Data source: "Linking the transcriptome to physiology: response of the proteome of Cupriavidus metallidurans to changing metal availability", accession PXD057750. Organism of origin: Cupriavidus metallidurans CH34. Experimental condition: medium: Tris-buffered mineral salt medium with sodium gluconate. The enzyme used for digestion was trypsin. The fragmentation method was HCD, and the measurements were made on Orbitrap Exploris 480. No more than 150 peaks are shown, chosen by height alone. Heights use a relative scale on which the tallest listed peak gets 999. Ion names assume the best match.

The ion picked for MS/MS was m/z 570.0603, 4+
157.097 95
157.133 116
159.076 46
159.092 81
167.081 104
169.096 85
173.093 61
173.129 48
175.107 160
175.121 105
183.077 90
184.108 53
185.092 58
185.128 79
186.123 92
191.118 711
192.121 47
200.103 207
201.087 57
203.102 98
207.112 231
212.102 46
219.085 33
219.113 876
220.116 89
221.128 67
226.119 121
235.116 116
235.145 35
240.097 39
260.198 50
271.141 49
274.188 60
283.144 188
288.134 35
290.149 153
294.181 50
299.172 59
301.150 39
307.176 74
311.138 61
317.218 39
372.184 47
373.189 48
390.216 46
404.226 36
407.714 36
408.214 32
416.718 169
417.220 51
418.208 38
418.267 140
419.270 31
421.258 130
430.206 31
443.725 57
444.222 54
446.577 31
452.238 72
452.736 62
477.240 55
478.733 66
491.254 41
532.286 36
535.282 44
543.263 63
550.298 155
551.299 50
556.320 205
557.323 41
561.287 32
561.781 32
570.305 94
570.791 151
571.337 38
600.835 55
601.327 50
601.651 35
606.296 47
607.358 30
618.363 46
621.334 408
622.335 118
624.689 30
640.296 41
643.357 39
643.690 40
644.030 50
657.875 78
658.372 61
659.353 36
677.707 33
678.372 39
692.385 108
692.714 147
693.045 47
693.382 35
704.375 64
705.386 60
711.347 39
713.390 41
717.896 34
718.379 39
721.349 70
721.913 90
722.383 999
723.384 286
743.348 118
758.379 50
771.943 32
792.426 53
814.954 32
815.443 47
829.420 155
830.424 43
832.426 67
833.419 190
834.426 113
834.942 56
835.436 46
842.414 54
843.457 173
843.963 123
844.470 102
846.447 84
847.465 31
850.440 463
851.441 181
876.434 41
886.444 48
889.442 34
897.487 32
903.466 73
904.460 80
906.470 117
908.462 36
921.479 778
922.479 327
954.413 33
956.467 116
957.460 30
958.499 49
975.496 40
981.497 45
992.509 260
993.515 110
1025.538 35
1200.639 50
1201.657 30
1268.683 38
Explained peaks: {"260.198": "y2+", "317.218": "y3+", "418.267": "y4+", "607.358": "y11++", "657.875": "y12++", "721.913": "y13++", "814.954": "y15++", "843.457": "y16++", "643.357": "y18+++", "692.385": "y19+++", "203.102": "b2+", "713.390": "y13-NH3++", "834.942": "y16-NH3++", "185.092": "b2-H2O+", "921.479": "b17-H2O++", "175.107": "a2+", "419.270": "y4+ isotope", "643.690": "y18+++ isotope", "644.030": "y18+++ 2nd isotope", "658.372": "y12++ isotope", "692.714": "y19+++ isotope", "693.045": "y19+++ 2nd isotope", "693.382": "y19+++ 3rd isotope", "835.436": "y16-NH3++ isotope", "843.963": "y16++ isotope", "844.470": "y16++ 2nd isotope"}
Candidate: TTFGK[+57.0215]GSVQTVRPLTNDTGIK
Chance of being right: 35%
Observed mass: 2276.212 Da